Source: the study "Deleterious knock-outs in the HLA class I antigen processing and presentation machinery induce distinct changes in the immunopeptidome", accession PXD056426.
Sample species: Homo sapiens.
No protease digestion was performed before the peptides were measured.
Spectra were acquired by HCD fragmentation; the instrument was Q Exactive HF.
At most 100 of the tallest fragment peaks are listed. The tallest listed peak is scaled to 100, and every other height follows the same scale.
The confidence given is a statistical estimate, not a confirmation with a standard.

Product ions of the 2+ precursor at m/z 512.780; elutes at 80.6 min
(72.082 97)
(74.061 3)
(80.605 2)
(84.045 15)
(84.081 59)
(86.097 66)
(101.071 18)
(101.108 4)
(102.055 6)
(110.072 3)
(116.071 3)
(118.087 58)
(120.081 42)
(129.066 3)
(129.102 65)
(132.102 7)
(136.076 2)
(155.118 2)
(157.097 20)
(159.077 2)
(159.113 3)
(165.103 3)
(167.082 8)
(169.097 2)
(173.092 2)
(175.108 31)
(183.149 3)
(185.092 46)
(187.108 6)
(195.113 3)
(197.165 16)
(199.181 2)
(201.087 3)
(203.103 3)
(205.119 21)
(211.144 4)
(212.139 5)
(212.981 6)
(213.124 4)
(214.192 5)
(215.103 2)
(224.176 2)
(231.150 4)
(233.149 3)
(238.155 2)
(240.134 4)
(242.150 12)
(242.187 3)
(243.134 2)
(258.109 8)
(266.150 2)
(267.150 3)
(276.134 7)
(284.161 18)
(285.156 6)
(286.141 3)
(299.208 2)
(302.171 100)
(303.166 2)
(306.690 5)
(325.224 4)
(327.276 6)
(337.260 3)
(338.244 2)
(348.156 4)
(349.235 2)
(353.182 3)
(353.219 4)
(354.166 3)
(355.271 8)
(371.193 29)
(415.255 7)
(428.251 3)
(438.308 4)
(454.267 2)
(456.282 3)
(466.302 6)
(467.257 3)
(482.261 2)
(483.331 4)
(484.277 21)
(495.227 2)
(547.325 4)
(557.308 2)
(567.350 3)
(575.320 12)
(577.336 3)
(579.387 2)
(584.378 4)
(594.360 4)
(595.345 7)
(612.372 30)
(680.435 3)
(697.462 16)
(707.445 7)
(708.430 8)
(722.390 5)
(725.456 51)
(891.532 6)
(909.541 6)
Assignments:
72.082  imm(V)
84.081  imm(K-NH3)
118.087  y1+
120.081  imm(F)
175.108  y2+
157.097  y2-H2O+
101.071  imm(Q)
84.045  imm(E-H2O)
575.320  b5+
102.055  imm(E)
285.156  y3-H2O+
722.390  b6+
101.108  a1+
348.156  internal AEF
211.144  b2-NH3+
547.325  a5+
353.182  b6-NH3++
428.251  b4+
286.141  y3-NH3+
303.166  y3+
557.308  b5-H2O+
495.227  internal AEFF
299.208  b3+
Candidate: KVAEFFQGV (secure)
Modifications: none; Chemical formula: C49H73N11O13; Calculated monoisotopic mass: 1023.5389 Da; Share of listed intensity explained: 35%; Bonds covered: 6 of 8; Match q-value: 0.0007